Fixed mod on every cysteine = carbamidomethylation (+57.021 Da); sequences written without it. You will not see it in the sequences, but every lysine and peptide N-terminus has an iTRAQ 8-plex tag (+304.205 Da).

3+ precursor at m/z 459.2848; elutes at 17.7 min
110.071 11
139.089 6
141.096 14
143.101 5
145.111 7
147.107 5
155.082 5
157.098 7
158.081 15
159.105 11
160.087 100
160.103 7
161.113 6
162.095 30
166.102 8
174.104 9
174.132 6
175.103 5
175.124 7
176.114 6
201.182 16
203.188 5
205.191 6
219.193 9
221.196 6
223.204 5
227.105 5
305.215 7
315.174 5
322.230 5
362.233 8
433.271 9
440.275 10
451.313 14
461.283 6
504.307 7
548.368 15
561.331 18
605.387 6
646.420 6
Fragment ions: 451.313 is y1; 548.368 is y2; 605.387 is y3; 362.233 is b1; 433.271 is b2; 504.307 is b3; 561.331 is b4
Best candidate: GAAGLPGPK (99%)
Molecular formula: C48[13C]14H106N16[15N]2O16
Error: -8.6 ppm
Explained intensity: 18%
Protein: Collagen alpha-1(I) chain (Col1a1, P11087)
Location: 723-731
Protein's organism: Mus musculus
Order not shown by the fragments: L5-P6

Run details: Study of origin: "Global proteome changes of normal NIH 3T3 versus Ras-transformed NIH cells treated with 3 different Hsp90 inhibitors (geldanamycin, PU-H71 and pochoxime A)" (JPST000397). This one is from Mus musculus. Conditions of this sample: material: cultured fibroblast cells; time: 24 h treatment; medium: DMEM with 10% fetal bovine serum; mixed in run: normal NIH-3T3 and Ras-transformed NIH-3T3 cells treated with vehicle (DMSO), geldanamycin, PU-H71 or pochoxime A. The protease used was trypsin. Data were collected on TripleTOF 5600.